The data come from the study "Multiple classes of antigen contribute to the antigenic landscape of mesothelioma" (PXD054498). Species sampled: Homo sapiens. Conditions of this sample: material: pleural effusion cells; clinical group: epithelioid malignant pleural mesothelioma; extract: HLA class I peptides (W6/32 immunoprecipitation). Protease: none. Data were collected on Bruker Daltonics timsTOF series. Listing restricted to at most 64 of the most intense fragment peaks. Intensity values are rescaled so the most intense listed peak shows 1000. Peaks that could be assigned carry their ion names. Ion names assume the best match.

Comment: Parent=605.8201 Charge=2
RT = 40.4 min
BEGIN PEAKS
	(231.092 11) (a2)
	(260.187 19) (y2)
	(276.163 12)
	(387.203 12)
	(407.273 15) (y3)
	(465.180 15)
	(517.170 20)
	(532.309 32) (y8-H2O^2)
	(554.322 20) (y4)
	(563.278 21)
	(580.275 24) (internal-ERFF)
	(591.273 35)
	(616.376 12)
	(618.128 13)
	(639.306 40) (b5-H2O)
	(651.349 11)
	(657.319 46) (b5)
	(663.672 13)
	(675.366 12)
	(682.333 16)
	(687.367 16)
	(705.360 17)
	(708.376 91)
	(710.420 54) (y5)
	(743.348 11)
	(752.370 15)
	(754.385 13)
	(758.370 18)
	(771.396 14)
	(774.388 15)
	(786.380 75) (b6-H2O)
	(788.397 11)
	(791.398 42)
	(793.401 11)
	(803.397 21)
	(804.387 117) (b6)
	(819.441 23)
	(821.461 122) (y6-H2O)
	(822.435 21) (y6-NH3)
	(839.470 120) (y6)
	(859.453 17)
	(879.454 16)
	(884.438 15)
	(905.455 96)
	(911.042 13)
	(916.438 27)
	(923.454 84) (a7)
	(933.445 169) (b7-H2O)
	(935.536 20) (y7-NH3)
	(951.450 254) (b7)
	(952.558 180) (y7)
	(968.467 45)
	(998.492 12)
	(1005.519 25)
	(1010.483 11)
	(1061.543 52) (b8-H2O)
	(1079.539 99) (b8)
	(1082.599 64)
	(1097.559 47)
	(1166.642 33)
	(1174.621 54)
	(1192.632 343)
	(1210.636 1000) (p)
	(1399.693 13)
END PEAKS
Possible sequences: {"EEIERFFKL": 0.99}
Mass error: -11.3 ppm; Intensity explained: 66%; Cleavages seen: 7 of 8; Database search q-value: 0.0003; Source protein: Nuclear pore complex protein Nup155 (NUP155, O75694); Protein positions: 533-541; Organism: Homo sapiens; Neutral mass: 1209.626 Da; Stretches of unproven order: none